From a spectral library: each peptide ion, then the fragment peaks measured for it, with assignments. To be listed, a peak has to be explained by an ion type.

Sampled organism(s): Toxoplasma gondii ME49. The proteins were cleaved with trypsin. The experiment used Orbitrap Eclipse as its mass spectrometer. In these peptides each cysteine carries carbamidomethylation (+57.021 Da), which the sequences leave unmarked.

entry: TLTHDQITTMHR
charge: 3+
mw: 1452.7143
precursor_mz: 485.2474
1001.484 -> 247 "y8"
696.331 -> 391 "b6"
645.316 -> 550 "y5"
569.779 -> 215 "y9++"
544.269 -> 640 "y4"
443.221 -> 167 "y3"
215.139 -> 166 "b2"
187.144 -> 999 "a2"
175.119 -> 986 "y1"
110.071 -> 223 "imm H"
Assignment confidence: 0.99

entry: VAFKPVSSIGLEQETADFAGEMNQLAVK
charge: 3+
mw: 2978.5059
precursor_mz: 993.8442
1494.746 -> 118 "y14"
1394.688 -> 193 "y13 iso1"
1393.683 -> 178 "y13"
1322.638 -> 454 "y12"
1229.696 -> 278 "b12 iso1"
1228.695 -> 270 "b12"
1208.616 -> 314 "y11 iso1"
1207.612 -> 230 "y11"
1099.648 -> 246 "b11"
1060.545 -> 617 "y10"
989.509 -> 999 "y9"
986.569 -> 234 "b10"
932.489 -> 102 "y8"
929.547 -> 183 "b9"
878.452 -> 95 "b17-NH3++"
816.467 -> 108 "b8"
803.446 -> 270 "y7"
729.432 -> 103 "b7"
672.404 -> 135 "y6"
642.402 -> 107 "b6"
493.789 -> 97 "b10++"
446.279 -> 87 "b4"
430.304 -> 138 "y4"
374.151 -> 86 "internal MNQ"
359.156 -> 82 "internal QET"
317.219 -> 213 "y3"
276.171 -> 233 "internal FK"
258.109 -> 224 "internal EQ"
246.181 -> 126 "y2"
243.107 -> 84 "internal NQ"
240.097 -> 140 "internal EQ-H2O"
171.113 -> 155 "b2"
147.113 -> 224 "y1"
143.117 -> 128 "a2"
130.086 -> 110 "y1-NH3"
129.102 -> 427 "y1-H2O"
120.080 -> 278 "imm F"
Assignment confidence: 0.99